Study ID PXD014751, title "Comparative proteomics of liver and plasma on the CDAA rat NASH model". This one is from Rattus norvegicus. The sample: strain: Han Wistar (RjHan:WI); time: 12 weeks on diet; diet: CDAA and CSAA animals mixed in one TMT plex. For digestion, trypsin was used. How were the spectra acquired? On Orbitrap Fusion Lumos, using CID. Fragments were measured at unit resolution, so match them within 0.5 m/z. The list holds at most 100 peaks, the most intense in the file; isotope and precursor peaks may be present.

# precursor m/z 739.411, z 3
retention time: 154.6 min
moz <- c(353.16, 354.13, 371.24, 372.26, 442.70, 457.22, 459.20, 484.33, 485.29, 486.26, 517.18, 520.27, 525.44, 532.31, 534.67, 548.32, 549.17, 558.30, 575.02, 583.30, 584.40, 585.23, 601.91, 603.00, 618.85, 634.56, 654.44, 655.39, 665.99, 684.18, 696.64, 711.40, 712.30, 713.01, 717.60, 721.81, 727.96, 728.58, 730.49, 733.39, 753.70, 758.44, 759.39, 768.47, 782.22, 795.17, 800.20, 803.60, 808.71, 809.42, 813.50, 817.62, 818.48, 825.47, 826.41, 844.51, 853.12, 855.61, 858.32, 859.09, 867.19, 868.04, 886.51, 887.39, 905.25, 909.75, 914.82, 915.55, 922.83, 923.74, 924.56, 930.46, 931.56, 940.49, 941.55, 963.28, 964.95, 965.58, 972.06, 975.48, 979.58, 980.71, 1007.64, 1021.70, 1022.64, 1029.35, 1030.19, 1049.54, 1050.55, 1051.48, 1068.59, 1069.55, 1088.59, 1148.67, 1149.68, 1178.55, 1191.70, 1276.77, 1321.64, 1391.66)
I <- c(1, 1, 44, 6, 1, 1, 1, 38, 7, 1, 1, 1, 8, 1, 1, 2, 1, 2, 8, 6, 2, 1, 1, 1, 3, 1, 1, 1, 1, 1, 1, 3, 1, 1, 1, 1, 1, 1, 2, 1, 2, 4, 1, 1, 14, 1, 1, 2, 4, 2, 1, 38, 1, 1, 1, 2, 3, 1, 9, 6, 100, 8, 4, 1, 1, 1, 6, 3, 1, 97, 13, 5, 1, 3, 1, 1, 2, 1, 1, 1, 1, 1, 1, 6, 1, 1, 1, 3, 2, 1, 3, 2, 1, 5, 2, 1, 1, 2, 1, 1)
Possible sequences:
1. [+229.1629]-TQVTVQYVQDNGAVIPVR (firm, 99%)
Monoisotopic mass: 2215.2164 Da; Explained intensity: 75%; Bonds covered: 11 of 17; Protein: S-adenosylmethionine synthase isoform type-1 (Mat1a, P13444); Protein's organism: Rattus norvegicus; Measured neutral mass: 2215.211 Da
Marked peaks:
m/z 371.24: y3+
m/z 484.33: y4+
m/z 583.30: y5+
m/z 711.40: y7+
m/z 940.49: y9+
m/z 1068.59: y10+
m/z 558.30: b3+
m/z 758.44: b5+
m/z 886.51: b6+
m/z 1049.54: b7+
m/z 525.44: b7++
m/z 1148.67: b8+
m/z 782.22: b12++
m/z 817.62: b13++
m/z 867.19: b14++
m/z 923.74: b15++
m/z 858.32: b14-H2O++ or b14-NH3++
m/z 372.26: y3+ iso1
m/z 485.29: y4+ iso1
m/z 712.30: y7+ iso1
m/z 759.39: b5+ iso1
m/z 887.39: b6+ iso1
m/z 941.55: y9+ iso1
m/z 1050.55: b7+ iso1
m/z 1069.55: y10+ iso1
m/z 1149.68: b8+ iso1